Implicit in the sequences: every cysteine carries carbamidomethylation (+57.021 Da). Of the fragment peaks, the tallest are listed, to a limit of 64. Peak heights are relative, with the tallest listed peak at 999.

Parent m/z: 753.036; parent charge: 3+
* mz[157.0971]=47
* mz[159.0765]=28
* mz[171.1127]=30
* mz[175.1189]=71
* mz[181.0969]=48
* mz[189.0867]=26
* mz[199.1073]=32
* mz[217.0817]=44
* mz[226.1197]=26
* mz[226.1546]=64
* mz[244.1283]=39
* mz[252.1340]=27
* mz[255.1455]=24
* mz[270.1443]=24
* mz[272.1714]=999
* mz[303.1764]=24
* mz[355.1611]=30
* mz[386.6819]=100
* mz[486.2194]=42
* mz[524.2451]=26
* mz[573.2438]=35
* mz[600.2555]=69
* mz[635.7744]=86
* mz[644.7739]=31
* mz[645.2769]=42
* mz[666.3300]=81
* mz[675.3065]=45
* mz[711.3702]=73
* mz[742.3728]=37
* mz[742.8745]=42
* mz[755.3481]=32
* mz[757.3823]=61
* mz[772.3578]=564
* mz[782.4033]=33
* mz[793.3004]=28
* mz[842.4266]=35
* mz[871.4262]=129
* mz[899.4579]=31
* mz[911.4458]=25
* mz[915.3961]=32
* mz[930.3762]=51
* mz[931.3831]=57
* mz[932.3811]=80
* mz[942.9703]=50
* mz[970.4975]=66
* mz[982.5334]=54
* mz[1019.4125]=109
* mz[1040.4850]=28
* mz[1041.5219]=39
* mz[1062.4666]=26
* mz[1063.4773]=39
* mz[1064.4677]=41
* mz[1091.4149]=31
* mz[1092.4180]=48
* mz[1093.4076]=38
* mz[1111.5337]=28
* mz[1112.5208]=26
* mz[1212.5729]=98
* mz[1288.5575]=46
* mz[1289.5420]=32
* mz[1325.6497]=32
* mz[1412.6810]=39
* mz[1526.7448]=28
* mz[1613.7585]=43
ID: VGSESNSITAEEAPKPATTDPR - 90%
Theoretical neutral mass: 2256.0870 Da | Bonds covered: 10 of 21 | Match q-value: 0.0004 | Protein: Uncharacterized protein (GL50803_0017011, A8BRL4) | Location: 176-197 | Taxon: Giardia intestinalis | Neutral mass: 2256.086 Da | Order not fixed by the main ion series: V1-G2, S7-I8, T9-A13, P14-K15, P16-D20
Fragment matches: 272.1714 y2, 175.1189 y1, 757.3823 y7, 982.5334 y9, 942.9703 y18^2+, 157.0971 b2, 742.8745 y14^2+ 13C, 486.2194 internal PATTD, 244.1283 b3, 742.3728 y14^2+, 842.4266 y16^2+, 899.4579 y17^2+, 355.1611 b4-18, 252.1340 internal PAT-18, 226.1197 b3-18, 255.1455 y2-17, 270.1443 internal PAT

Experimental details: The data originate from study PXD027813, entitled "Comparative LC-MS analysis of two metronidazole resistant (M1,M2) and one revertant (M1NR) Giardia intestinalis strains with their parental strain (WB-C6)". The origin of the sample is Giardia lamblia ATCC 50803. Sample conditions: material: trophozoite cells; medium: TYI-S-33; strain: WB-C6; genotype: parental, metronidazole sensitive. The proteins had been digested by trypsin. Note that the data were acquired on Q Exactive Plus with HCD fragmentation.